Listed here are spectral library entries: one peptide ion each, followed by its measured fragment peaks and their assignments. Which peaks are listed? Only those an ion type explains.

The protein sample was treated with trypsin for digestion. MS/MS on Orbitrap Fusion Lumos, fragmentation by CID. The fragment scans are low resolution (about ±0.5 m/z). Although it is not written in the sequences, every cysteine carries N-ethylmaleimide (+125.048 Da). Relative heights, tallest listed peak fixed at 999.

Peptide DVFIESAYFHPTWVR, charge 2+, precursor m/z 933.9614
362.02 : 95 b3
561.08 : 70 y4
658.10 : 999 y5
795.11 : 650 y6
796.03 : 66 y6 iso1
826.63 : 190 y13++
876.32 : 75 y14++
942.20 : 381 y7
1105.22 : 440 y8
1106.23 : 120 y8 iso1
1176.37 : 187 y9
1209.53 : 473 b10
1263.70 : 360 y10
1392.63 : 154 y11
1593.65 : 115 b13
1692.76 : 164 b14
Match confidence: 99%